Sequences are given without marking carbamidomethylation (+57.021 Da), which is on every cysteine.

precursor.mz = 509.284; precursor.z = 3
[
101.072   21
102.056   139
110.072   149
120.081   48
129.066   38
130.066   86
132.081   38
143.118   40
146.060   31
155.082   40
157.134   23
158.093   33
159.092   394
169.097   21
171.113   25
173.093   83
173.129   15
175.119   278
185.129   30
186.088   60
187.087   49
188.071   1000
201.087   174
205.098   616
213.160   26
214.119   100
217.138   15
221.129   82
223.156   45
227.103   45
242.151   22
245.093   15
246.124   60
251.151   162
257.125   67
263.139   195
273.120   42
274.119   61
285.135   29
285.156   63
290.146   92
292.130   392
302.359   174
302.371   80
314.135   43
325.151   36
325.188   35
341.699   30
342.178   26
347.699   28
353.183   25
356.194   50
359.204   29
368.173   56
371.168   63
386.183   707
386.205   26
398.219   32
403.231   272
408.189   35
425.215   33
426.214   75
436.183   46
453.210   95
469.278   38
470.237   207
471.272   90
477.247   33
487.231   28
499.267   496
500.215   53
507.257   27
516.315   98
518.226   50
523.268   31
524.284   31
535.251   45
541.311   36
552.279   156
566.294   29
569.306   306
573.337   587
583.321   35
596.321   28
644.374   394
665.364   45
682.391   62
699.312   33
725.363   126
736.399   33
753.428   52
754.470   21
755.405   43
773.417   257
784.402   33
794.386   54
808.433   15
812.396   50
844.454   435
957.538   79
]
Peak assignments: 175.12 y(1) +R | 290.15 y(2) +D | 403.23 y(3) +I | 516.32 y(4) +L | 573.34 y(5) +G | 644.37 y(6) +A | 773.42 y(7) +E | 844.45 y(8) +A | 957.54 y(9) +I | 214.12 b(2) +VN | 285.16 b(3) +A | 342.18 b(4) +G | 470.24 b(5) +Q | 569.31 b(6) +V | 682.39 b(7) +I | 753.43 b(8) +A | 158.09 y(1)-NH3 | 273.12 y(2)-NH3 | 386.21 y(3)-NH3 | 755.41 y(7)-H2O | 325.15 b(4)-NH3 | 453.21 b(5)-NH3 | 552.28 b(6)-NH3 | 665.36 b(7)-NH3 | 736.40 b(8)-NH3 | 541.31 a(6) | 242.15 internal AGL | 257.13 internal AGQ | 356.19 internal AGQV | 371.17 internal NAGQ | 101.07 imm. Q | 102.06 imm. E
Likeliest peptide: VNAGQVIAEAGLIDR (99%)
PTMs: none
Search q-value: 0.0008
Neutral mass: 1524.830 Da
Residues the ladder does not order: V1-N2

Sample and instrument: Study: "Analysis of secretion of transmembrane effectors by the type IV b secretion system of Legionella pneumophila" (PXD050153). Sample from Legionella pneumophila. The study asks how transmembrane-domain effectors of Legionella pneumophila are secreted by the type IVb (Dot/Icm) secretion system. Bacterial crude membranes were separated on a sucrose density gradient into 12 fractions, and fractions were analysed by in-gel digestion and LC-MS/MS to profile effector localisation. Some inner membrane samples were urea-extracted before analysis. The digestion used trypsin. How were the spectra acquired? On Q Exactive, using HCD.